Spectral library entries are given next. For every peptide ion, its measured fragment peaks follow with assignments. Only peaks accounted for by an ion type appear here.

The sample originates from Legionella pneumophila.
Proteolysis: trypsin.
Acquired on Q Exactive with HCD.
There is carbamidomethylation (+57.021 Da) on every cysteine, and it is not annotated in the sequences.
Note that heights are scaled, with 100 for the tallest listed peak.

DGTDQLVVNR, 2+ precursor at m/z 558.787
101.0714 = 10 = imm. Q
145.0607 = 7 = a2
171.1492 = 6 = int VV-CO
173.0556 = 19 = b2
175.1189 = 19 = y1
199.0713 = 10 = int TD-H2O
199.1441 = 4 = int VV
217.0818 = 8 = int TD
244.0927 = 13 = int DQ
246.1083 = 7 = a3
256.0926 = 19 = b3-H2O
272.1351 = 10 = y2-NH3
274.1031 = 19 = b3
289.1615 = 33 = y2
327.1298 = 5 = int TDQ-H2O
345.1402 = 5 = int TDQ
357.1766 = 5 = int DQL
371.1195 = 16 = b4-H2O
371.2034 = 6 = y3-NH3
388.2298 = 88 = y3
389.1299 = 10 = b4
470.2714 = 5 = y4-NH3
487.2985 = 100 = y4
499.1781 = 10 = b5-H2O
500.1619 = 4 = b5-NH3
517.1855 = 5 = b5
600.3826 = 85 = y5
612.2614 = 8 = b6-H2O
630.2729 = 5 = b6
711.4145 = 22 = y6-NH3
728.4413 = 46 = y6
826.4414 = 5 = y7-NH3
843.4687 = 40 = y7
944.5167 = 5 = y8
Estimated confidence: confident, 99%

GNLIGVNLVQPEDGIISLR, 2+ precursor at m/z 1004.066
172.0716 = 25 = b2
175.1190 = 10 = y1
201.1233 = 5 = int IS
213.1597 = 7 = int LV
228.1342 = 7 = int NL
257.1605 = 9 = a3
271.1397 = 7 = int GVN
285.1554 = 48 = b3
327.2022 = 6 = int VNL
371.2284 = 6 = int GIIS
375.2345 = 14 = y3
381.2127 = 5 = b4-NH3
384.2237 = 12 = int IGVN
398.2394 = 8 = b4
438.2346 = 9 = b5-NH3
455.2611 = 5 = b5
488.3189 = 9 = y4
526.3348 = 5 = a6
537.3030 = 12 = b6-NH3
554.3298 = 7 = b6
651.3458 = 11 = b7-NH3
658.4247 = 33 = y6
764.4302 = 12 = b8-NH3
773.4515 = 7 = y7
781.4556 = 9 = b8
863.4987 = 6 = b9-NH3
999.5469 = 100 = y9
1109.5947 = 9 = y10-H2O
1110.5803 = 20 = y10-NH3
1127.6052 = 43 = y10
1226.6740 = 39 = y11
1339.7574 = 13 = y12
1453.8014 = 26 = y13
1552.8722 = 5 = y14
1609.8905 = 20 = y15
Estimated confidence: confident, 98%

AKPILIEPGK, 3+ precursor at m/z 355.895
102.0556 = 16 = imm. E
129.1026 = 45 = y1-H2O
130.0866 = 8 = y1-NH3
147.1131 = 18 = y1
151.0974 = 5 = y3 2+
155.0817 = 4 = int PG
183.1496 = 23 = int PI-CO
186.1241 = 11 = y2-H2O
199.1809 = 5 = int IL-CO
200.1397 = 8 = b2
204.1347 = 35 = y2
211.1445 = 19 = int PI
215.1394 = 9 = int IE-CO
225.1238 = 2 = int IE-H2O
227.1758 = 3 = int IL
243.1343 = 8 = int IE
283.1769 = 6 = y3-H2O
301.1874 = 100 = y3
324.2286 = 20 = int PIL
339.2393 = 5 = int KPI
393.2501 = 16 = b4-NH3
410.2766 = 13 = b4
412.2196 = 39 = y4-H2O
430.2303 = 11 = y4
437.3131 = 3 = int PILI
452.3238 = 7 = int KPIL
495.3660 = 4 = a5
506.3346 = 16 = b5-NH3
523.3612 = 18 = b5
543.3146 = 13 = y5
636.4449 = 3 = b6
Estimated confidence: confident, 98%

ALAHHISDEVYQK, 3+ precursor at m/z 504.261
101.0716 = 9 = imm. Q
102.0556 = 7 = imm. E
110.0719 = 19 = imm. H
129.1027 = 39 = y1-H2O
130.0867 = 13 = y1-NH3
136.0760 = 31 = imm. Y
147.1131 = 20 = y1
157.1339 = 100 = a2
181.1088 = 5 = int AH-CO
185.1289 = 27 = b2
209.1038 = 25 = int AH
223.1557 = 5 = int HI-CO
245.0772 = 5 = int DE
251.1507 = 6 = int HI
257.1612 = 7 = y2-H2O
258.1453 = 12 = y2-NH3
275.1254 = 6 = int HH
275.1718 = 9 = y2
292.1296 = 7 = int YQ
322.1878 = 5 = b6 2+
346.1628 = 14 = int AHH
438.2356 = 19 = y3
459.2473 = 7 = int LAHH
487.7390 = 8 = b9 2+
502.2894 = 10 = a5
530.2845 = 15 = b5
537.3044 = 11 = y4
559.7789 = 11 = y9 2+
628.3081 = 8 = y10 2+
663.8270 = 14 = y11 2+
666.3477 = 7 = y5
781.3736 = 7 = y6
868.4067 = 23 = y7
974.4722 = 7 = b9
981.4913 = 12 = y8
1073.5394 = 5 = b10
1118.5500 = 16 = y9
Estimated confidence: confident, 99%

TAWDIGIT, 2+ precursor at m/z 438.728
102.0556 = 20 = y1-H2O
120.0660 = 100 = y1
143.1182 = 8 = int IG-CO
145.0974 = 19 = a2
159.0920 = 19 = imm. W
171.1131 = 6 = int IG
173.0924 = 12 = b2
215.1393 = 4 = y2-H2O
233.1497 = 3 = y2
258.1242 = 4 = int AW
272.1608 = 10 = y3-H2O
286.1400 = 4 = int DIG
302.1139 = 15 = int WD
373.1512 = 9 = int AWD
456.1882 = 4 = b4-H2O
472.2199 = 4 = int WDIG
474.1990 = 9 = b4
616.3104 = 3 = a6
626.2943 = 7 = b6-H2O
644.3050 = 12 = b6
Estimated confidence: probable, 95%

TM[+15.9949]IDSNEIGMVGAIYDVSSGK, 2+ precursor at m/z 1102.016
129.1023 = 10 = y1-H2O
136.0757 = 20 = imm. Y
147.1128 = 8 = y1
157.0972 = 9 = int VG
185.0920 = 7 = b2-CH4SO
201.1234 = 7 = int ID-CO
204.1342 = 14 = y2
228.1341 = 9 = int VGA
229.1181 = 7 = int ID
242.1497 = 10 = int GAI
249.0903 = 92 = b2
291.1660 = 19 = y3
362.1742 = 26 = b3
376.1526 = 7 = int M[+15.9949]ID
378.1980 = 66 = y4
446.1513 = 7 = int DSNE
477.2010 = 28 = b4
477.2670 = 29 = y5
564.2328 = 9 = b5
592.2938 = 30 = y6
678.2748 = 9 = b6
743.3213 = 10 = b7-CH4SO
755.3571 = 56 = y7
789.3090 = 15 = b7-H2O
790.2902 = 13 = b7-NH3
807.3189 = 36 = b7
856.4099 = 7 = b8-CH4SO
868.4405 = 24 = y8
903.3749 = 9 = b8-NH3
920.4053 = 9 = b8
939.4793 = 14 = y9
996.4997 = 88 = y10
1095.5685 = 36 = y11
1226.6090 = 19 = y12
1283.6306 = 100 = y13
1396.7137 = 32 = y14
1525.7559 = 11 = y15
1639.7997 = 7 = y16
1726.8311 = 7 = y17
1841.8590 = 8 = y18
Estimated confidence: confident, 99%